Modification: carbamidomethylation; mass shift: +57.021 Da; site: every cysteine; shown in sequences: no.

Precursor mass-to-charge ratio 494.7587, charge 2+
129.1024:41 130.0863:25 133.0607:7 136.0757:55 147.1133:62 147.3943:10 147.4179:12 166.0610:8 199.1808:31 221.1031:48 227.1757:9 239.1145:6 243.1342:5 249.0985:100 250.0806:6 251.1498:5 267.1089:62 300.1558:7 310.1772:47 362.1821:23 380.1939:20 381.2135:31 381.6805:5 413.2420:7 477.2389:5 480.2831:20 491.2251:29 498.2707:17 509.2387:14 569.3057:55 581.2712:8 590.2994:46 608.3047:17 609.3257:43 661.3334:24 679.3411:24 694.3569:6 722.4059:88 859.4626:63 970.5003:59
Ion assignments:
  147.1133 y_1
  310.1772 y_2
  381.2135 y_3
  480.2831 y_4
  609.3257 y_5
  722.4059 y_6
  859.4626 y_7
  267.1089 b_2
  380.1939 b_3
  509.2387 b_4
  608.3047 b_5
  679.3411 b_6
  129.1024 y_1-18
  130.0863 y_1-17
  249.0985 b_2-18
  362.1821 b_3-18
  491.2251 b_4-18
  590.2994 b_5-18
  661.3334 b_6-18
  239.1145 a_2
  243.1342 internal LE
  251.1498 internal HL
  300.1558 internal EVA
  413.2420 internal LEVA
  136.0757 immonium Y
Leading candidate: EHLEVAYK (prob. 99%)
Modified residues: none | Formula: C45H69N11O14 | Monoisotopic mass: 987.5025 Da | Precursor mass error: +0.3 ppm | Matched intensity: 75% | Bonds covered: 7 of 7 | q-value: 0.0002 | Organism: Trichoplusia ni

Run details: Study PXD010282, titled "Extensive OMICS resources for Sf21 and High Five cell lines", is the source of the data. Organisms in this study: Spodoptera frugiperda and Trichoplusia ni. Recorded for this sample: strain: High Five; material: cells; extract: tryptic peptides, high pH reversed-phase prefractionated; method: MaxQuant Andromeda peak list, HCD FTMS. The sample was digested using trypsin. The peak lists were processed by MaxQuant, which moves fragments of known charge to their 1+ m/z.